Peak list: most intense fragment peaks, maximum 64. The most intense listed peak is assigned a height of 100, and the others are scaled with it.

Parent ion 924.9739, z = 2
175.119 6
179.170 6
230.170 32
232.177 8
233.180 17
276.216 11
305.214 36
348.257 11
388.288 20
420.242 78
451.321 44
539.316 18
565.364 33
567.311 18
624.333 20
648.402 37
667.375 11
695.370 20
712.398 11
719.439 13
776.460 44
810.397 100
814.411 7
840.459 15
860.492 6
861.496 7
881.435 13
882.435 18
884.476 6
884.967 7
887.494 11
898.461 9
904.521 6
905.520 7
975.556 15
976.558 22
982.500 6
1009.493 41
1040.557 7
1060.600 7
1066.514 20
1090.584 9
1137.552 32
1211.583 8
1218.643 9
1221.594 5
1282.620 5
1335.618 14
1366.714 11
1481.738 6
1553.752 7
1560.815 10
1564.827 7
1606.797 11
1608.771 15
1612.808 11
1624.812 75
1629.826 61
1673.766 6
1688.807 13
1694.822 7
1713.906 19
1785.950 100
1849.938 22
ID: (tmtpro)-DFGADAQGAM(ox)NK(tmtpro) 99%
Modified residues: a TMTpro tag on the N-terminus, oxidation on M10 and a TMTpro tag on K12; Formula: C66[13C]14H127N17[15N]4O26S; Calculated mass: 1847.9333 Da; Share of listed intensity explained: 50%; Cleavages seen: 11 of 11; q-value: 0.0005; Source protein: Myoglobin (MB, P02144); Neutral mass: 1847.933 Da; Peptide ends: one end was not made by the enzyme; Stretches of unproven order: none
Peak labels:
intact tag	305.214
b1+	420.242
y1+	451.321
a2+	539.316
y2+	565.364
b2+	567.311
b3+	624.333
y3-CH4SO+	648.402
a4+	667.375
b4+	695.370
y3+	712.398
y4-CH4SO+	719.439
y5-CH4SO+	776.460
b5+	810.397
y5+	840.459
b6+	881.435
y6-CH4SO+	904.521
y7-CH4SO+	975.556
b7+	1009.493
b8+	1066.514
y8-CH4SO+	1090.584
b9+	1137.552
y10-CH4SO+	1218.643

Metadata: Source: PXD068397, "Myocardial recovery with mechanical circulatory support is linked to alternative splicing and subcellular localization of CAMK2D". Sampled organism(s): Homo sapiens. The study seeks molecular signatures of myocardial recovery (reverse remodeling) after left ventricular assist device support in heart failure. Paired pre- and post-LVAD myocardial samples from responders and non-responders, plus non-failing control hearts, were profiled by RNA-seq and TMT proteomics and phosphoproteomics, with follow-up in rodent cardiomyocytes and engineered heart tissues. Digestion of the proteins employed trypsin. Spectra from Q Exactive HF-X. Where isotope peaks gave a fragment's charge, it was converted to its singly charged m/z.